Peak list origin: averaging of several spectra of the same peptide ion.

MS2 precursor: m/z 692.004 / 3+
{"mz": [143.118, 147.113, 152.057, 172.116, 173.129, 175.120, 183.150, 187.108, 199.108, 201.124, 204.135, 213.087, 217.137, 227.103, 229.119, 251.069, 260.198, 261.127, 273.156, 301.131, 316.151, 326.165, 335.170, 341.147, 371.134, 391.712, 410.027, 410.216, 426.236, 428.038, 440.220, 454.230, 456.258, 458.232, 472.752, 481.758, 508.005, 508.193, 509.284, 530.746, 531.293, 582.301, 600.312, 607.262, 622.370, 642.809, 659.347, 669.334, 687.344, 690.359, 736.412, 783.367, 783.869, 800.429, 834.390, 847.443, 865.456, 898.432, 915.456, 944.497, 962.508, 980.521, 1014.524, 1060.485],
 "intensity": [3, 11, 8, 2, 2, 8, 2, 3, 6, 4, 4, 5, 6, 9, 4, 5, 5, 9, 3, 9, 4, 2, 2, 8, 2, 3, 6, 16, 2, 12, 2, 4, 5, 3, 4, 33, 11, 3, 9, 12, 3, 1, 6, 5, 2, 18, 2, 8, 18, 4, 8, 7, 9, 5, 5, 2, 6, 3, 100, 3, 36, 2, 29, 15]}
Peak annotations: 147.113 is y1; 204.135 is y2; 371.134 is y3; 508.193 is y4; 607.262 is y5; 834.390 is y7; 1060.485 is y9; 530.746 is y9²⁺; 456.258 is b4; 600.312 is b6; 687.344 is b7; 800.429 is b8; 915.456 is b9; 458.232 is b9²⁺; 1014.524 is b10; 187.108 is y2-NH3; 273.156 is y3-H3PO4; 410.216 is y4-H3PO4; 509.284 is y5-H3PO4; 622.370 is y6-H3PO4; 736.412 is y7-H3PO4; 865.456 is y8-H3PO4; 962.508 is y9-H3PO4; 481.758 is y9-H3PO4²⁺; 531.293 is y10-H3PO4²⁺; 582.301 is b6-H2O; 669.334 is b7-H2O; 335.170 is b7-H2O²⁺; 391.712 is b8-H2O²⁺; 898.432 is b9-NH3; 659.347 is parent-H3PO4³⁺; 173.129 is internal SL-CO; 199.108 is internal PE-CO; 201.124 is internal SL; 227.103 is internal PE; 229.119 is internal LD; 316.151 is internal SLD; 341.147 is internal PEN; 440.220 is internal VPEN; 454.230 is internal PENI; 690.359 is internal PENIVH
Candidate: RGIEGSSLDVPENIVHS(ph)GK
Posterior probability: 0.99
Matched intensity: 75%

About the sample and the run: Taxonomy: Escherichia coli. Fragmentation used: HCD.